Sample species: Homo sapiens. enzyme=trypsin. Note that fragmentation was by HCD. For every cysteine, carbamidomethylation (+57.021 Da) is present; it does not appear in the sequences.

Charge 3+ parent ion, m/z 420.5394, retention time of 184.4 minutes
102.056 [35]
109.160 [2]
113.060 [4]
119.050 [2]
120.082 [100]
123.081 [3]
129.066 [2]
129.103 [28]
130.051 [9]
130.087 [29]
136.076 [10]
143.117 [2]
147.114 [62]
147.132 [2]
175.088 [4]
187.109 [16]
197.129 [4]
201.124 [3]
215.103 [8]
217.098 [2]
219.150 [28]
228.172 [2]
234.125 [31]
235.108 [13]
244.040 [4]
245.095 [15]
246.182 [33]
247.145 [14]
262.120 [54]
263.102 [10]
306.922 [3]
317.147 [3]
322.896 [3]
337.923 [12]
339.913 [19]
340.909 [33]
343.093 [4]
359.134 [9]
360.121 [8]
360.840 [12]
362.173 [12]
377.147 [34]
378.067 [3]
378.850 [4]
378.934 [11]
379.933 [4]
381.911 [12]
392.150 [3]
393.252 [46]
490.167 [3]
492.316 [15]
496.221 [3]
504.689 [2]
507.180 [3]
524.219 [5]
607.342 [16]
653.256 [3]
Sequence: NFDFEDVFVK
Probability correct: 0.99
Next best: none found
Elemental formula: C60H82N12O18; Monoisotopic mass: 1258.5870 Da; Matched intensity: 78%; Protein: NADH dehydrogenase [ubiquinone] 1 alpha subcomplex subunit 9, mitochondrial (NDUFA9, Q16795); Location: 138-147; Protein's organism: Homo sapiens; Observed mass: 1258.596 Da; Residues the ladder does not order: N1-F2
Labelled peaks: 147.114: y1, 246.182: y2, 393.252: y3, 197.129: y3(2+), 492.316: y4, 607.342: y5, 262.120: b2, 377.147: b3, 524.219: b4, 653.256: b5, 129.103: y1-H2O, 130.087: y1-NH3, 228.172: y2-H2O, 245.095: b2-NH3, 359.134: b3-H2O, 360.121: b3-NH3, 234.125: a2, 496.221: a4, 187.109: DV-CO internal, 215.103: DV internal, 219.150: VF-CO internal, 235.108: FD-CO internal, 247.145: VF internal, 263.102: FD internal, 362.173: DVF internal, 392.150: DFE internal, 102.056: imm E, 120.082: imm F